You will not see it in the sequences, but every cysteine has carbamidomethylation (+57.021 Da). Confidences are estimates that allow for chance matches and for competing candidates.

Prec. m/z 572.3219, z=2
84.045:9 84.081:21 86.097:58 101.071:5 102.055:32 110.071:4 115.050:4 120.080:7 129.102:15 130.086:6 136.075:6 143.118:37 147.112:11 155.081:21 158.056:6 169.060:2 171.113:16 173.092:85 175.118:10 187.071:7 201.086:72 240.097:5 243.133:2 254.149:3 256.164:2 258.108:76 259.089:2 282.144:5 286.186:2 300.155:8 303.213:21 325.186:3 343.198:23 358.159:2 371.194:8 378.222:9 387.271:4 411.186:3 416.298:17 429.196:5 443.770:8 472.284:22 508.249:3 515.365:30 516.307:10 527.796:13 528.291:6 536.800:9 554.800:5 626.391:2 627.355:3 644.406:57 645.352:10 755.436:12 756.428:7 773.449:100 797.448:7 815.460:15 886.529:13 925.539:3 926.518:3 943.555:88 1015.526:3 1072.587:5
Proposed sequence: AEGLQ(+0.98)EVIRK (confident, 99%)
Modifications: deamidation on Q5 | Molecular formula: C49H86N14O17 | Precursor mass error: -0.3 ppm | Share of listed intensity explained: 87% | Observed mass: 1142.629 Da
Fragment assignments: 147.11 is y1 | 303.21 is y2 | 416.30 is y3 | 515.37 is y4 | 644.41 is y5 | 773.45 is y6 | 886.53 is y7 | 443.77 is y7++ | 943.56 is y8 | 472.28 is y8++ | 1072.59 is y9 | 536.80 is y9++ | 201.09 is b2 | 258.11 is b3 | 371.19 is b4 | 129.10 is y1-H2O | 130.09 is y1-NH3 | 286.19 is y2-NH3 | 626.39 is y5-H2O | 755.44 is y6-H2O | 756.43 is y6-NH3 | 378.22 is y6-H2O++ | 925.54 is y8-H2O | 527.80 is y9-H2O++ | 528.29 is y9-NH3++ | 240.10 is b3-H2O | 173.09 is a2 | 343.20 is a4 | 143.12 is int(GL-CO) | 169.06 is int(EG-H2O) | 171.11 is int(GL) | 187.07 is int(EG) | 243.13 is int(LQ(+0.98)) | 259.09 is int(Q(+0.98)E) | 282.14 is int(EGL-H2O) | 300.16 is int(EGL) | 358.16 is int(Q(+0.98)EV) | 429.20 is int(EGLQ(+0.98)) | 84.05 is imm E-H2O | 84.08 is imm K-NH3 | 86.10 is imm L/I | 102.06 is imm E

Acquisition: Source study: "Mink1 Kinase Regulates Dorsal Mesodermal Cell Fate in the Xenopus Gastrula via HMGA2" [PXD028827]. The analysed material came from Xenopus tropicalis. Recorded for this sample: material: whole embryo lysate, soluble fraction; genotype: wild type; treatment: uninjected control; time: stage 11.5. Instrument for these spectra: LTQ Orbitrap Elite.